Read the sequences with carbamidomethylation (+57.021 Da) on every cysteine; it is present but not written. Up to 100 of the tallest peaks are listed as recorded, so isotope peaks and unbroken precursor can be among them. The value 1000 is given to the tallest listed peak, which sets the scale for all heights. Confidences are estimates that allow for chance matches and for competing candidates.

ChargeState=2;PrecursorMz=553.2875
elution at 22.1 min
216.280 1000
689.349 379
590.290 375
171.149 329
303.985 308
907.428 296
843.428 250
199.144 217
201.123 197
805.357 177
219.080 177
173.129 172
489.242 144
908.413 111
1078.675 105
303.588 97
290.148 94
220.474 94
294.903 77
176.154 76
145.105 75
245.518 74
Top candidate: VVAM(ox)VTGERQ 0.90
Modified residues: oxidation on M4
Formula: C45H80N14O16S
Matched intensity: 41%
Cleavages seen: 4 of 9
Protein match: Immunity-related GTPase family, q2 (irgq2, Q1LY91)
Protein positions: 370-379
Organism: Danio rerio
Neutral mass: 1104.560 Da
Stretches of unproven order: A3-M4, G7-Q10
Peak labels:
ion	m/z
y4	489.242
y5 +T	590.290
y6 +V	689.349
y8 +AM(ox)	907.428
b2 +VV	199.144
y8-CH4SO	843.428
a2	171.149

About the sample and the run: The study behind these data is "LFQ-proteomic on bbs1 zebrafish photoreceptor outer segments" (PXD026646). The sample was sourced from Danio rerio. Sample conditions: material: photoreceptor outer segments (retina); genotype: wild type sibling; time: adult, 5 months; extract: sucrose gradient enriched outer segments. enzyme=trypsin. MS2 spectra: HCD, acquired on Q Exactive HF.